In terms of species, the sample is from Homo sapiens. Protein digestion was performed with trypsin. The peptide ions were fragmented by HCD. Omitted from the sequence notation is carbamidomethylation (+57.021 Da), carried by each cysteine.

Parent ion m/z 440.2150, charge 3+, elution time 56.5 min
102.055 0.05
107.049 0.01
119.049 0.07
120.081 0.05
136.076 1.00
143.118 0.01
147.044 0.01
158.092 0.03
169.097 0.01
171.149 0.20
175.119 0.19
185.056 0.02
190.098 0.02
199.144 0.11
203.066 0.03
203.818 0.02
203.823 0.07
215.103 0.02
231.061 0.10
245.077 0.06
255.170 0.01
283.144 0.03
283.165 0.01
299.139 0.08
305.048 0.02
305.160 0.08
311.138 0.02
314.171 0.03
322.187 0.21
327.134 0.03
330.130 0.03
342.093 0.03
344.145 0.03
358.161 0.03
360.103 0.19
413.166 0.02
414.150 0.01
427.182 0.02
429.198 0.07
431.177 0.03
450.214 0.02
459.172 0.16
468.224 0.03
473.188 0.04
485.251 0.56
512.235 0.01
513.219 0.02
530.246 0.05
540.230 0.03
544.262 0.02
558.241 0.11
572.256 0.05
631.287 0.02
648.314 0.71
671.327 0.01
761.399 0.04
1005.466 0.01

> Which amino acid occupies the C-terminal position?
Arginine, R.

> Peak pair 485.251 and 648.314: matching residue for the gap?
The gap equals 163.063 and corresponds to tyrosine (Y), which has a residue mass of 163.063.

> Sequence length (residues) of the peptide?
Length: 10 residues.

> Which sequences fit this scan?
VVDDEIYYFR, 0.99

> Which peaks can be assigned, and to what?
102.06 E immonium; 120.08 F immonium; 136.08 Y immonium; 158.09 y1-NH3; 171.15 a2; 175.12 y1; 199.14 b2; 203.07 internal DD-CO; 215.10 internal VD; 231.06 internal DD; 245.08 internal DE; 283.14 internal YF-CO; 299.14 internal YY-CO; 305.16 y2-NH3; 311.14 internal YF; 314.17 b3; 322.19 y2; 327.13 internal YY; 330.13 internal VDD; 342.09 internal DDE-H2O; 358.16 internal DEI; 360.10 internal DDE; 429.20 b4; 459.17 internal VDDE; 468.22 y3-NH3; 473.19 internal DDEI; 485.25 y3; 530.25 a5; 540.23 b5-H2O; 558.24 b5; 631.29 y4-NH3; 648.31 y4; 671.33 b6; 761.40 y5; 1005.47 y7

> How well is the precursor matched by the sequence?
The theoretical m/z is 440.2153, which gives an error of -0.7 ppm.

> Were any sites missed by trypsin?
Count: 0.

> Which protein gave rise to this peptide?
Protein polybromo-1 (PBRM1, Q86U86), residues 1283 to 1292.